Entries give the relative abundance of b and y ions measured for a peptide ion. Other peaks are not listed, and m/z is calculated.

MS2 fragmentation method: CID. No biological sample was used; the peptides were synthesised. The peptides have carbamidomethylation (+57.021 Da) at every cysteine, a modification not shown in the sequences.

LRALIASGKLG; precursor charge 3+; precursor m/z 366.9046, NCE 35
[159.1128,3.0] [y_3^2]
[187.6235,1.0] [y_4^2]
[189.1234,2.0] [y_2]
[227.6604,7.0] [b_4^2]
[231.1396,45.0] [y_5^2]
[266.6581,100.0] [y_6^2]
[270.1924,79.0] [b_2]
[284.2025,59.0] [b_5^2]
[317.2183,2.0] [y_3]
[319.7210,77.0] [b_6^2]
[323.2001,11.0] [y_7^2]
[341.2296,3.0] [b_3]
[374.2398,31.0] [y_4]
[379.7422,1.0] [y_8^2]
[454.3136,62.0] [b_4]
[455.7953,5.0] [b_9^2]
[461.2718,95.0] [y_5]
[493.3113,7.0] [y_10^2]
[512.3373,4.0] [b_10^2]
[532.3090,63.0] [y_6]
[567.3977,67.0] [b_5]
[638.4348,16.0] [b_6]

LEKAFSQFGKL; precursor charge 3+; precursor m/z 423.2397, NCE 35
[130.6021,5.0] [y_2^2]
[132.1019,2.0] [y_1]
[159.1128,2.0] [y_3^2]
[186.1181,10.0] [b_3^2]
[232.6470,9.0] [y_4^2]
[243.1339,28.0] [b_2]
[260.1969,6.0] [y_2]
[295.1708,5.0] [b_5^2]
[296.6763,5.0] [y_5^2]
[317.2183,23.0] [y_3]
[338.6869,19.0] [b_6^2]
[340.1923,14.0] [y_6^2]
[371.2289,11.0] [b_3]
[402.7162,23.0] [b_7^2]
[413.7265,36.0] [y_7^2]
[442.2660,6.0] [b_4]
[449.2451,2.0] [y_8^2]
[464.2867,73.0] [y_4]
[476.2504,9.0] [b_8^2]
[504.7611,37.0] [b_9^2]
[513.2925,84.0] [y_9^2]
[568.8086,29.0] [b_10^2]
[577.8138,100.0] [y_10^2]
[589.3344,12.0] [b_5]
[592.3453,12.0] [y_5]
[676.3665,10.0] [b_6]
[679.3774,3.0] [y_6]
[804.4250,6.0] [b_7]
[897.4828,3.0] [y_8]

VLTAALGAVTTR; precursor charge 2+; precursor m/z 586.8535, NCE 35
[175.1190,2.0] [y_1]
[213.1598,4.0] [b_2]
[276.1666,10.0] [y_2]
[314.2074,5.0] [b_3]
[359.2163,4.0] [y_7^2]
[377.2143,28.0] [y_3]
[385.2445,4.0] [b_4]
[394.7349,2.0] [y_8^2]
[430.2534,2.0] [y_9^2]
[456.2816,29.0] [b_5]
[476.2827,25.0] [y_4]
[480.7773,13.0] [y_10^2]
[537.3193,3.0] [y_11^2]
[547.3198,25.0] [y_5]
[569.3657,76.0] [b_6]
[604.3413,100.0] [y_6]
[626.3872,11.0] [b_7]
[697.4243,14.0] [b_8]
[717.4254,32.0] [y_7]
[788.4625,17.0] [y_8]
[796.4927,17.0] [b_9]
[859.4996,9.0] [y_9]
[897.5404,8.0] [b_10]
[960.5472,23.0] [y_10]
[998.5881,3.0] [b_11]

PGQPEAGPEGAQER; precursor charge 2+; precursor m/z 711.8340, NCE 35
[283.1401,26.0] [b_3]
[393.6907,2.0] [y_7^2]
[432.2201,4.0] [y_3]
[503.2572,4.0] [y_4]
[509.2354,7.0] [b_5]
[522.2413,1.0] [y_10^2]
[560.2787,15.0] [y_5]
[570.7676,34.0] [y_11^2]
[580.2725,17.0] [b_6]
[634.7969,5.0] [y_12^2]
[637.2940,6.0] [b_7]
[663.3077,6.0] [y_13^2]
[689.3213,7.0] [y_6]
[786.3741,22.0] [y_7]
[843.3955,40.0] [y_8]
[863.3893,6.0] [b_9]
[914.4326,20.0] [y_9]
[920.4108,1.0] [b_10]
[991.4479,2.0] [b_11]
[1043.4752,5.0] [y_10]
[1140.5280,100.0] [y_11]
[1248.5491,3.0] [b_13]
[1325.6080,1.0] [y_13]

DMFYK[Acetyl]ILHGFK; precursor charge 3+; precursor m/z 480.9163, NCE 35
[247.0747,8.0] [b_2]
[394.1431,3.0] [b_3]
[442.7713,8.0] [y_7^2]
[524.3029,28.0] [y_8^2]
[597.8372,100.0] [y_9^2]